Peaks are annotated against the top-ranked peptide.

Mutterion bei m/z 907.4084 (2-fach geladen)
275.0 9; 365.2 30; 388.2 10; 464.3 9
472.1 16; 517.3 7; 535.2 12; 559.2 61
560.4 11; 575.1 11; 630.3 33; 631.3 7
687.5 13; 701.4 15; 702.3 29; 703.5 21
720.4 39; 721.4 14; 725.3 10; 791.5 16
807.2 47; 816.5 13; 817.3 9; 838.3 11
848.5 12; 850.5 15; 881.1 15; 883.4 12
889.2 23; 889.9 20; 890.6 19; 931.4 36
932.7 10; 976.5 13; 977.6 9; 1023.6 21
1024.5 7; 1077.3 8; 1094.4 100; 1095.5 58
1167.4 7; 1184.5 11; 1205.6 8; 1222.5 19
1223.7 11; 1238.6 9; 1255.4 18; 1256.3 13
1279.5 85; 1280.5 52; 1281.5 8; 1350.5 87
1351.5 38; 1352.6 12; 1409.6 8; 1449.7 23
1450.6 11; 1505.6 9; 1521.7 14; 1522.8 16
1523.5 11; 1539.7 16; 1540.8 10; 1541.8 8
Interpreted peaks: 472.1 = y3 +YQR(+6), 559.2 = y4 +S, 630.3 = y5 +A, 701.4 = y6 +A, 816.5 = y7 +D, 931.4 = y8 +D, 1094.4 = y9 +Y, 1222.5 = y10 +Q, 1279.5 = y11 +G, 1350.5 = y12 +A, 1449.7 = y13 +V, 725.3 = y13^2, 807.2 = y14^2 +Y, 850.5 = y15^2 +S, 365.2 = b3 +NSY, 464.3 = b4 +V, 535.2 = b5 +A, 720.4 = b7 +GQ, 883.4 = b8 +Y, 1184.5 = b11 +DDA, 1255.4 = b12 +A, 1505.6 = b14 +SY, 1077.3 = y9-NH3, 1205.6 = y10-NH3, 517.3 = b5-H2O, 575.1 = b6-NH3, 702.3 = b7-H2O, 1167.4 = b11-NH3, 560.4 = y4 M+1, 721.4 = b7 M+1, 1095.5 = y9 M+1, 1223.7 = y10 M+1, 1256.3 = b12 M+1, 1280.5 = y11 M+1, 1351.5 = y12 M+1, 1450.6 = y13 M+1
Proposed peptide: NSYVAGQYDDAASYQR(+6)
Chance of being right: 99%
Chemical formula: C71[13C]6H110N22O29; Calculated monoisotopic mass: 1812.8010 Da; Share of listed intensity explained: 73%; Backbone bonds with an ion: 14 of 15; Protein's organism: Homo sapiens

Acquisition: The origin of the sample is Homo sapiens. The sample: strain: Flp-In T-REx 293; material: cells; time: 3 h induction. Enzymatic digestion was performed using trypsin. Mass spectrometer: LTQ Orbitrap Elite. Fragments were measured at unit resolution, so match them within 0.5 m/z.